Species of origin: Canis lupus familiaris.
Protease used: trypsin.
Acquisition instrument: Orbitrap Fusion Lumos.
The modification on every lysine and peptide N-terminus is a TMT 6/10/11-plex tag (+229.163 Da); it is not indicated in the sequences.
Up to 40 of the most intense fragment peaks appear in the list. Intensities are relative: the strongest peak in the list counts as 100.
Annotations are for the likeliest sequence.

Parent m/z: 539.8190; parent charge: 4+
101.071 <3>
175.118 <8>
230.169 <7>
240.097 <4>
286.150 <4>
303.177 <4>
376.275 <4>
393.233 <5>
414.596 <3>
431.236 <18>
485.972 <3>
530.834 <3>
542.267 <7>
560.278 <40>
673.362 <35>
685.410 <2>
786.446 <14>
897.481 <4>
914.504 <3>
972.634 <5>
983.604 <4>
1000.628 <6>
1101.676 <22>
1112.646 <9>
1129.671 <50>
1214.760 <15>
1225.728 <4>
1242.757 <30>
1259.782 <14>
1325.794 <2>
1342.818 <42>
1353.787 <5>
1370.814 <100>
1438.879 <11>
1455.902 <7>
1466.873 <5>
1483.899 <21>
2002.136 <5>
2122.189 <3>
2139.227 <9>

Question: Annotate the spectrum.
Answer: 175.118 is y1; 303.177 is y2; 431.236 is y3; 560.278 is y4; 673.362 is y5; 786.446 is y6; 914.504 is y7; 1000.628 is b4; 1129.671 is b5; 1242.757 is b6; 1370.814 is b7; 1483.899 is b8; 286.150 is y2-NH3; 542.267 is y4-H2O; 897.481 is y7-NH3; 983.604 is b4-NH3; 1112.646 is b5-NH3; 1225.728 is b6-NH3; 1353.787 is b7-NH3; 1466.873 is b8-NH3; 972.634 is a4; 1101.676 is a5; 1214.760 is a6; 1342.818 is a7; 1455.902 is a8; 101.071 is immonium Q; 230.169 is tag ion

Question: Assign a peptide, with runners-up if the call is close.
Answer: RKQEELQLLEQQR (confidence 99%)

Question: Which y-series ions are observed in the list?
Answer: y1, y2, y3, y4, y5, y6 and y7.